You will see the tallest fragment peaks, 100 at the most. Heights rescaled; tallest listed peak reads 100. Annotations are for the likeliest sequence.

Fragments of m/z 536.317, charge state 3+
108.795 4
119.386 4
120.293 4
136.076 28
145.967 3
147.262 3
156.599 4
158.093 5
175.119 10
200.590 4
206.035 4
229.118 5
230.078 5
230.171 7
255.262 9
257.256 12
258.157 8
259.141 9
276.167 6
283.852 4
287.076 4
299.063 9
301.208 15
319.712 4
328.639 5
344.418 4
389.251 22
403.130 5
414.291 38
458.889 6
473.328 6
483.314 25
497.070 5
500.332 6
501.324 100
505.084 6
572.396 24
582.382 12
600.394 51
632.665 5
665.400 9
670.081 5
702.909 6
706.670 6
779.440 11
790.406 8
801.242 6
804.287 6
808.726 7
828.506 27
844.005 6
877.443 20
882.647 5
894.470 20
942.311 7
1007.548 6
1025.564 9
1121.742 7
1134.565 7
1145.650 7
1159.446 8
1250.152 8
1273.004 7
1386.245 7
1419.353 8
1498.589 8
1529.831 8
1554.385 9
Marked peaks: 175.119 [y1 +R], 276.167 [y2 +T], 389.251 [y3 +L], 665.400 [y5 +YL], 779.440 [y6 +N], 894.470 [y7 +D], 1007.548 [y8 +L], 301.208 [b1 +(+229.16)-A], 414.291 [b2 +L], 501.324 [b3 +S], 600.394 [b4 +V], 828.506 [b6 +LD], 158.093 [y1-17], 258.157 [y2-18], 259.141 [y2-17], 877.443 [y7-17], 483.314 [b3-18], 582.382 [b4-18], 473.328 [a3], 572.396 [a4], 229.118 [internal LD], 230.078 [internal DN], 136.076 [imm. Y], 230.171 [cleaved tag]
Best candidate: (+229.16)-ALSVLDNYLLTR, probability 0.99
Elemental formula: C70[13C]4H124N17[15N]O21; Monoisotopic mass: 1605.9293 Da; Matched intensity: 64%; Backbone bonds with an ion: 10 of 11; Species: Mytilus galloprovincialis; Precursor neutral mass: 1605.929 Da; Stretches of unproven order: Y8-L9

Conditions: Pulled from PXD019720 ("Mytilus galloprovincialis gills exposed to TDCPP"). Organism: Mytilus galloprovincialis. The sample: run type: fraction series; material: gills; mixed conditions: control, solvent control (acetone) and TDCPP 10 µg/L at 7 and 28 days; extract: high pH reversed-phase peptide fraction; fraction: fraction 7. Peptides were generated by digestion with trypsin. Spectrometer: LTQ Orbitrap Elite.